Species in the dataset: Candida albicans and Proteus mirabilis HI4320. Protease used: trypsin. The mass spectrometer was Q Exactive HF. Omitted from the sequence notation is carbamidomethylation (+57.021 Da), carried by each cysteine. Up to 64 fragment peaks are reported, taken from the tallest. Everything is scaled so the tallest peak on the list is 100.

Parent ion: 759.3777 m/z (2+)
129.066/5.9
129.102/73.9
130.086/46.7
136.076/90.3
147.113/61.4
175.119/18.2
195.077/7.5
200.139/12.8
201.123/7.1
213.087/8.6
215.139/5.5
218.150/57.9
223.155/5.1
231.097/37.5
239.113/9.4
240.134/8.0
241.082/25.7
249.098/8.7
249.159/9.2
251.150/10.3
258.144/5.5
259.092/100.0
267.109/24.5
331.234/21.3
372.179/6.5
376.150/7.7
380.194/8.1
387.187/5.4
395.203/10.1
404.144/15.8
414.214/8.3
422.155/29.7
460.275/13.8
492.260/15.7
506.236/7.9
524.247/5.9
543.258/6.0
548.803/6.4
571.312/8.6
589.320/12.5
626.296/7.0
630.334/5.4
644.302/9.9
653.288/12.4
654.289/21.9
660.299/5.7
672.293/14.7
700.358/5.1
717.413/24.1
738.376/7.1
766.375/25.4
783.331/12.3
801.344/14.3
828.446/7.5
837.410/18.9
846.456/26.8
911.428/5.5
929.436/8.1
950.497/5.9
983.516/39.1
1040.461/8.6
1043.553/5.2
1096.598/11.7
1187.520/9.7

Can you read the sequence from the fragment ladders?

The precursor ion at m/z 759.3777 carries charge 2+, so its neutral mass is 1516.741 Da.

The y series goes from the C-terminus, and its starting value is water plus a proton (19.018):
y1 147.113: +128.095 = K
y2 218.150: +71.037 = A
y3 331.234: +113.084 = L/I
y4 460.275: +129.041 = E
y5 589.320: +129.045 = E
y6 717.413: +128.093 = K
y7 846.456: +129.043 = E
y8 983.516: +137.060 = H
y9 1096.598: +113.082 = L/I
Beyond the last y ion, up to the whole peptide (MH+): 421.15 = a gap (residues unknown)

With a proton (1.007) as the starting point, the b ladder from the N-terminus reads:
b2 259.092: +258.085 = possibly E + E
b3 422.155: +163.063 = Y
b5 672.293: +250.138 = a gap, perhaps H + L/I
b6 801.344: +129.051 = E
b7 929.436: +128.092 = K
b9 1187.520: +258.084 = possibly E + E
MH+ - H2O - last b ion: 312.22 = possibly R + R

Result: <gap 258.085>YLHEKEELAK, incomplete where a mass is shown. Each L may be isoleucine.

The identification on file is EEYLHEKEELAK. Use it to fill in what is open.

Gap 258.085 -> EE (258.085)
Calculated mass 1516.741 Da; observed 1516.741 Da.

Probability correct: 0.99
Assignments: 259.092 [b2]; 136.076 [imm. Y]; 129.102 [y1-H2O]; 147.113 [y1]; 218.150 [y2]; 130.086 [y1-NH3]; 983.516 [y8]; 231.097 [a2]; 422.155 [b3]; 846.456 [y7]; 241.082 [b2-H2O]; 267.109 [int(HE)]; 717.413 [y6]; 654.289 [b5-H2O]; 331.234 [y3]; 404.144 [b3-H2O]; 492.260 [y8 2+]; 672.293 [b5]; 801.344 [b6]; 460.275 [y4]; 200.139 [y2-H2O]; 589.320 [y5]; 783.331 [b6-H2O]; 1096.598 [y9]; 251.150 [int(LH)]; 395.203 [int(HEK)]; 644.302 [a5]; 1187.520 [b9]; 239.113 [int(HE-CO)]; 249.098 [int(HE-H2O)]; 571.312 [y5-H2O]; 1040.461 [b8-H2O]; 414.214 [int(YLH)]; 380.194 [int(LHE)]; 929.436 [b7]; 240.134 [int(EK-H2O)]; 828.446 [y7-H2O]; 201.123 [y2-NH3]; 372.179 [int(EEL)]; 548.803 [y9 2+]; 543.258 [int(EYLH)]; 524.247 [int(HEKE)]; 911.428 [b7-H2O]; 258.144 [int(EK)]; 630.334 [y10 2+]; 387.187 [int(EKE)]; 223.155 [int(LH-CO)]